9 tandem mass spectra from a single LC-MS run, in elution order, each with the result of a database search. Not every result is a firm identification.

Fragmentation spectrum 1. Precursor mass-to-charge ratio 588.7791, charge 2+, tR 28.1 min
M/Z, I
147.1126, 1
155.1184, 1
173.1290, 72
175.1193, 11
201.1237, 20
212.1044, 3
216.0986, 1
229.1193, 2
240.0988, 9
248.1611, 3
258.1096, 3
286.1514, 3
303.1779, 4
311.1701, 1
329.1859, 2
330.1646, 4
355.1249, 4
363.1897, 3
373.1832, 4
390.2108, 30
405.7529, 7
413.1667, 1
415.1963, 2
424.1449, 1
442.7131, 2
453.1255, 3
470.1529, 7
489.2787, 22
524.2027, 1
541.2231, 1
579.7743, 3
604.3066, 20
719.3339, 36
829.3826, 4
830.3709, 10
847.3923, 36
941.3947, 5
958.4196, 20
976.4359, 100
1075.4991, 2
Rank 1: TVEQDDVSQR - high
Mods: none
Error: +1.5 ppm
Source protein: Alpha,alpha-trehalose-phosphate synthase [UDP-forming] 5 (TPS5, O23617)
Organism: Arabidopsis thaliana
Order taken from the database: none
Peak annotations:
976.4359  y8
173.1290  a2
719.3339  y6
847.3923  y7
390.2108  y3
489.2787  y4
201.1237  b2
958.4196  y8-H2O
604.3066  y5
175.1193  y1
830.3709  y7-NH3
240.0988  internal EQ-H2O
373.1832  y3-NH3
330.1646  b3
303.1779  y2
829.3826  y7-H2O
286.1514  y2-NH3
258.1096  internal EQ
579.7743  precursor-H2O++
229.1193  internal VE
415.1963  y7-H2O++
1075.4991  y9
216.0986  internal SQ

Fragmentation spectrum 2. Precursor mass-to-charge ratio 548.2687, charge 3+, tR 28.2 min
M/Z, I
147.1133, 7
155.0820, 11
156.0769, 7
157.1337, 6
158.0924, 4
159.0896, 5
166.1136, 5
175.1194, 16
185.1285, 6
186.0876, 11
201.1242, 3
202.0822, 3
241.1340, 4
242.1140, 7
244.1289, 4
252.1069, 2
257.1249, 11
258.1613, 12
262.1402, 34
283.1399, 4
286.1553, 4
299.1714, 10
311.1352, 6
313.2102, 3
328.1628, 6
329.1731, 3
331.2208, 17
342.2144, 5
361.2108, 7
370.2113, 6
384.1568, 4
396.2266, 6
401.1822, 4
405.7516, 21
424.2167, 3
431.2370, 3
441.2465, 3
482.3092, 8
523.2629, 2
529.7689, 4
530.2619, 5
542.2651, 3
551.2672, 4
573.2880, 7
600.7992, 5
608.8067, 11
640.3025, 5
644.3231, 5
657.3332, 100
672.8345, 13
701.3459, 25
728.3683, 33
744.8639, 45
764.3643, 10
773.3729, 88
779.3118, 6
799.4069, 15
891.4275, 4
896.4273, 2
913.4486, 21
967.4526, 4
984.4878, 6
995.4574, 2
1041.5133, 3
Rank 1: PGSGGAASGQNEAIDRR - high
Mods: none
Error: +1.4 ppm
Order taken from the database: G9-D15
Peak annotations:
773.3729  y16++
744.8639  y15++
701.3459  y14++
331.2208  y2
175.1194  y1
672.8345  y13++
608.8067  y11++
257.1249  internal GGAA
155.0820  b2
186.0876  internal GGA
764.3643  y16-H2O++
573.2880  y10++
242.1140  b3
984.4878  y8-NH3
644.3231  y12++
166.1136  y2++
158.0924  y1-NH3
529.7689  y9++
202.0822  internal GSG
313.2102  y2-H2O
1041.5133  y9-NH3
542.2651  precursor-H2O+++

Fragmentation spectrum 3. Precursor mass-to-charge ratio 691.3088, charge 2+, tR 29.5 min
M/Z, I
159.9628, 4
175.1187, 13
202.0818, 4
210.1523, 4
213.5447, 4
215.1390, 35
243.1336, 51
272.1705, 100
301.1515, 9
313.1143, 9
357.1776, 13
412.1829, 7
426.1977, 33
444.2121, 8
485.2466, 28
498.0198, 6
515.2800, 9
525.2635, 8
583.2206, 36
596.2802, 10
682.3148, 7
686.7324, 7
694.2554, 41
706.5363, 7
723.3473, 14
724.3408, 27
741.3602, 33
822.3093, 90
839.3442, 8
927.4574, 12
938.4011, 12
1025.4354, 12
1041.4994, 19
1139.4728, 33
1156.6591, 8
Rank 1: LENSVQQGSS[+79.9663]PR - fairly high
Mods: phosphorylation on S10
Error: -0.3 ppm
Order taken from the database: L1-E2, G8-S10
Peak annotations:
272.1705  y2
822.3093  y7-NH3
243.1336  b2
694.2554  y6-NH3
583.2206  y5
215.1390  a2
741.3602  y7-H3PO4
1139.4728  y10
426.1977  b4-H2O
485.2466  y5-H3PO4
1041.4994  y10-H3PO4
175.1187  y1
357.1776  b3
927.4574  y9-H3PO4
938.4011  y8
1025.4354  y9
301.1515  internal NSV
525.2635  b5-H2O
839.3442  y7
444.2121  b4
682.3148  precursor-H2O++
202.0818  internal NS

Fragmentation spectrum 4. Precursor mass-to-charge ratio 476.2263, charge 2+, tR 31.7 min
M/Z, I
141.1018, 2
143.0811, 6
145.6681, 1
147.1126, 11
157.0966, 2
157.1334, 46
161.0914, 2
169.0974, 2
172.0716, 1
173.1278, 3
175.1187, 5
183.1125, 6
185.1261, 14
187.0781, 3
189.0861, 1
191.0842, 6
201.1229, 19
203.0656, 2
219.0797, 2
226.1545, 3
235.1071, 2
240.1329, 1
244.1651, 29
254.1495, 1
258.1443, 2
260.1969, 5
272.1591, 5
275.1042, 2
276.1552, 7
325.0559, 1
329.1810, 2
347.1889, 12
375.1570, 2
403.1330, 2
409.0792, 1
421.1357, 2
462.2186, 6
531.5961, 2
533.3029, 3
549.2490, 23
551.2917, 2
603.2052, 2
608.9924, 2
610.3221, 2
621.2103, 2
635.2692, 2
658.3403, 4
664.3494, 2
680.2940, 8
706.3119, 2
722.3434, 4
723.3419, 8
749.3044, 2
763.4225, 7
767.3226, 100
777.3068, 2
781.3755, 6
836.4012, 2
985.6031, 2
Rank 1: ALSMSDAEK - high
Mods: none
Error: +0.2 ppm
Source protein: Probable alpha,alpha-trehalose-phosphate synthase [UDP-forming] 7 (TPS7, Q9LMI0)
Organism: Arabidopsis thaliana
Order taken from the database: A1-L2
Peak annotations:
767.3226  y7
157.1334  a2
244.1651  a3
549.2490  y5
201.1229  internal LS
185.1261  b2
347.1889  y3
147.1126  y1
680.2940  y6
276.1552  y2
462.2186  y4
183.1125  internal LS-H2O
191.0842  internal SM-CO
272.1591  b3
173.1278  internal LS-CO
749.3044  y7-H2O
219.0797  internal SM
258.1443  y2-H2O
329.1810  y3-H2O
375.1570  y7-H2O++
203.0656  internal SD
421.1357  internal SMSD
254.1495  b3-H2O

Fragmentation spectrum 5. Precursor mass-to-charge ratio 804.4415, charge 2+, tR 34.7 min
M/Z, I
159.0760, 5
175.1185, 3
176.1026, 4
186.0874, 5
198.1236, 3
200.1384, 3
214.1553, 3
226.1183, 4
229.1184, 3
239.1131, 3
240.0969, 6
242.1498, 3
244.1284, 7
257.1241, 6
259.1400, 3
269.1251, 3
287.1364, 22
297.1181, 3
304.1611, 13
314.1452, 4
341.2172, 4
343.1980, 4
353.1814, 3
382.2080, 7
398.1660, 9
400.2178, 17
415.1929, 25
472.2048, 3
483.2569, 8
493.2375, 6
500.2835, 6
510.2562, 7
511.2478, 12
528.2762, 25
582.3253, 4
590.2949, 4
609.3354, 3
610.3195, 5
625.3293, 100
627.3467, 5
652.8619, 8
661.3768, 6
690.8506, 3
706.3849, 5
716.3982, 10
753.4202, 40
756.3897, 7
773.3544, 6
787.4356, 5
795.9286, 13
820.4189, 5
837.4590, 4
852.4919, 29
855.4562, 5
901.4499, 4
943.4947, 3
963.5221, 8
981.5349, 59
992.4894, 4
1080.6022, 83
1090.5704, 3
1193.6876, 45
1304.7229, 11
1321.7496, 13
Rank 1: TGQQLVEVKPQGVN[-17.0265]K - medium
Peak annotations:
625.3293  y6
1080.6022  b10
981.5349  y9
1193.6876  y11
753.4202  y7
852.4919  y8
528.2762  b5
415.1929  b4
287.1364  b3
400.2178  y4
795.9286  precursor-NH3++
1321.7496  y12
511.2478  b5-NH3
1304.7229  y12-NH3
716.3982  y13-H2O++
398.1660  b4-NH3
652.8619  y12-NH3++
963.5221  y9-H2O
756.3897  b7
382.2080  y4-H2O
244.1284  y2
500.2835  a5
257.1241  internal QQ
661.3768  y12++
159.0760  b2
855.4562  b8
627.3467  b6
186.0874  internal GQ
610.3195  b6-NH3
314.1452  internal GQQ
343.1980  y3
226.1183  y2-H2O
341.2172  internal QLV
242.1498  internal QL
609.3354  b6-H2O
229.1184  internal VE
214.1553  internal QL-CO
259.1400  a3
269.1251  b3-H2O

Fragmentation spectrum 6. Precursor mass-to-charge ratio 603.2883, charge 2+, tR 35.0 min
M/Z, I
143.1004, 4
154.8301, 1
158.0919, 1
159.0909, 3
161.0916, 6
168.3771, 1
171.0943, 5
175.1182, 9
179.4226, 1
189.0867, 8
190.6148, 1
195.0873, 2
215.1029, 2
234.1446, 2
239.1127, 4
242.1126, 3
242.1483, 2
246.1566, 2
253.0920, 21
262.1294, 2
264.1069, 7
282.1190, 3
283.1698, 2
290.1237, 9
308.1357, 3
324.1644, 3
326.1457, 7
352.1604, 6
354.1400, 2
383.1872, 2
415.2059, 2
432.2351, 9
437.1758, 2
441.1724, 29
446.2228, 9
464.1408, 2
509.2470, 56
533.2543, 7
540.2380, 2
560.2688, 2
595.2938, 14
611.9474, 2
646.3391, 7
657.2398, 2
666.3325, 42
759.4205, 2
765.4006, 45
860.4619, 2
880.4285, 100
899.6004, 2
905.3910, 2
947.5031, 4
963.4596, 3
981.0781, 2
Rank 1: STHDVAYWAR - high
Mods: none
Error: -0.4 ppm
Source protein: Alpha,alpha-trehalose-phosphate synthase [UDP-forming] 5 (TPS5, O23617)
Organism: Arabidopsis thaliana
Order taken from the database: S1-T2
Peak annotations:
880.4285  y7
509.2470  y8++
765.4006  y6
666.3325  y5
441.1724  b4
253.0920  internal HD
595.2938  y4
175.1182  y1
432.2351  y3
189.0867  b2
326.1457  b3
161.0916  a2
352.1604  internal HDV
239.1127  internal TH
159.0909  immonium W
308.1357  b3-H2O
540.2380  b5
415.2059  y3-NH3
246.1566  y2
215.1029  internal DV
354.1400  internal THD
158.0919  y1-NH3

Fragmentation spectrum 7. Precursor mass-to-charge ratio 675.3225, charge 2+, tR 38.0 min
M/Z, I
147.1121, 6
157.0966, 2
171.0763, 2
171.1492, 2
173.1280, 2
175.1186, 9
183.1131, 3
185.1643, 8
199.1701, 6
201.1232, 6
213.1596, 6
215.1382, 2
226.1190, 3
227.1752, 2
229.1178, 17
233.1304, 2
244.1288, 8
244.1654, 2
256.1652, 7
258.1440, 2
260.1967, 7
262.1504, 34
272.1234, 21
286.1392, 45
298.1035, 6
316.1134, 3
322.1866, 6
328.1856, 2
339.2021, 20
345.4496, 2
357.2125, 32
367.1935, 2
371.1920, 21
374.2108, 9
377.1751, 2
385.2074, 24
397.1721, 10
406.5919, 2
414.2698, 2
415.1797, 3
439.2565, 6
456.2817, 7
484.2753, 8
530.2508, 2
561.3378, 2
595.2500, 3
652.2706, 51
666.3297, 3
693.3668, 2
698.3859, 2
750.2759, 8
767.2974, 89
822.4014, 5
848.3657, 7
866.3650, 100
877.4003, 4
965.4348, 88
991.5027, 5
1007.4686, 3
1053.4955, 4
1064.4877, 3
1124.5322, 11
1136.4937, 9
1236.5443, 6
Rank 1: LDGVVVN[+0.9840]GSMDSR - high
Mods: deamidation on N7
Error: +0.9 ppm
Order taken from the database: S9-M10
Peak annotations:
866.3650  y8
767.2974  y7
965.4348  y9
652.2706  y6
286.1392  b3
262.1504  y2
357.2125  a4
385.2074  b4
371.1920  internal DGVV
272.1234  internal DGV
229.1178  b2
175.1186  y1
484.2753  b5
750.2759  y7-NH3
256.1652  internal GVV
456.2817  a5
201.1232  a2
1236.5443  y12
595.2500  y5
157.0966  internal GV
367.1935  b4-H2O
377.1751  y3
258.1440  a3

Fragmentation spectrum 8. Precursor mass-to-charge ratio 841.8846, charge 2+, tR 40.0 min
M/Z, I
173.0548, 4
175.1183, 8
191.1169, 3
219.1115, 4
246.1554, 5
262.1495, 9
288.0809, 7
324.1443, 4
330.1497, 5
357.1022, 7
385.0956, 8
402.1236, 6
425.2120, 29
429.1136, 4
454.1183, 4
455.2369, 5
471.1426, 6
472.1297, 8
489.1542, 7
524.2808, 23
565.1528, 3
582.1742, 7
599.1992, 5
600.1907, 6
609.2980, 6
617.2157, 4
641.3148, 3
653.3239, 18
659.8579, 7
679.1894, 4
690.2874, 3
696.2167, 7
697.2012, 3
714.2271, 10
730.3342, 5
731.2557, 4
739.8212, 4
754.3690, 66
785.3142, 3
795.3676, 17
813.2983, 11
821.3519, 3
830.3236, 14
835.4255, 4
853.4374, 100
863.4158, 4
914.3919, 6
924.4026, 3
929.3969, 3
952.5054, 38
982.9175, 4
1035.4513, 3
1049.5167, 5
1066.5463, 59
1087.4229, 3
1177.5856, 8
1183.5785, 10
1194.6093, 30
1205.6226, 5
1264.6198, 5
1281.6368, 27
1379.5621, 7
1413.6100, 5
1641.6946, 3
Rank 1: N[+0.9840]GDNSQNVVTEVYSR - high
Mods: deamidation on N1
Error: +0.2 ppm
Order taken from the database: N1-G2
Peak annotations:
853.4374  y7
754.3690  y6
1066.5463  y9
952.5054  y8
1194.6093  y10
425.2120  y3
1281.6368  y11
524.2808  y4
653.3239  y5
830.3236  b8
813.2983  b8-NH3
714.2271  b7-NH3
262.1495  y2
175.1183  y1
1177.5856  y10-NH3
385.0956  b4-NH3
472.1297  b5-NH3
489.1542  b5
288.0809  b3
600.1907  b6-NH3
402.1236  b4
471.1426  b5-H2O
1264.6198  y11-NH3
599.1992  b6-H2O
1049.5167  y9-NH3
835.4255  y7-H2O
617.2157  b6
173.0548  b2
731.2557  b7
929.3969  b9

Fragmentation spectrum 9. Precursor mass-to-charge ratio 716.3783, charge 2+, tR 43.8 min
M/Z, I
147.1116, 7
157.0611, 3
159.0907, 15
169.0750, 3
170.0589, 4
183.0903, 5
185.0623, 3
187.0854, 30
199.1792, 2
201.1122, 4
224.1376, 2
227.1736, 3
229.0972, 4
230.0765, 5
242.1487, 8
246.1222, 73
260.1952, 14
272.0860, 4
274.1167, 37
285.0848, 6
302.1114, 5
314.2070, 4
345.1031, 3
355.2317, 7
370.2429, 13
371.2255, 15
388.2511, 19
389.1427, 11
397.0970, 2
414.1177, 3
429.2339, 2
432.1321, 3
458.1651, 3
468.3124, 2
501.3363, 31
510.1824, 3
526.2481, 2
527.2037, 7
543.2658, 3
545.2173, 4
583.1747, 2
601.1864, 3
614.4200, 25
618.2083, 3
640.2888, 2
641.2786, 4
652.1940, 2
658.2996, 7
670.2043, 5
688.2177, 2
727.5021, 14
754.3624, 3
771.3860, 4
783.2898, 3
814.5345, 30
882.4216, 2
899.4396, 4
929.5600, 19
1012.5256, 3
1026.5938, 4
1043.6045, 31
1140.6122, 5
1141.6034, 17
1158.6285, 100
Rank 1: SWDNDSLLLQLK - high
Mods: none
Error: +1.0 ppm
Source protein: Alpha,alpha-trehalose-phosphate synthase [UDP-forming] 5 (TPS5, O23617)
Organism: Arabidopsis thaliana
Order taken from the database: S1-W2
Peak annotations:
1158.6285  y10
246.1222  a2
274.1167  b2
501.3363  y4
1043.6045  y9
814.5345  y7
614.4200  y5
388.2511  y3
929.5600  y8
1141.6034  y10-NH3
371.2255  y3-NH3
159.0907  immonium W
260.1952  y2
727.5021  y6
370.2429  y3-H2O
389.1427  b3
242.1487  internal LQ
147.1116  y1
355.2317  internal LLQ
302.1114  internal WD
230.0765  internal DN
1140.6122  y10-H2O
314.2070  internal SLL
432.1321  internal DNDS
601.1864  b5-NH3
345.1031  internal DND
227.1736  internal LL
618.2083  b5
429.2339  internal DSLL
688.2177  b6-NH3
199.1792  internal LL-CO
468.3124  internal LLLQ

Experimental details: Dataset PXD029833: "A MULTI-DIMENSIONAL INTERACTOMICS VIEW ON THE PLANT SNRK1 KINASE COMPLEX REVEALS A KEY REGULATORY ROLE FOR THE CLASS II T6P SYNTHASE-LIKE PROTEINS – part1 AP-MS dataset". Species sampled: Arabidopsis thaliana. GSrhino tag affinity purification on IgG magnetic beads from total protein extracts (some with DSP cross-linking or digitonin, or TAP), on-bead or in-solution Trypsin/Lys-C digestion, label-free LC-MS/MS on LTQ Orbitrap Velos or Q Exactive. Proteolysis: trypsin.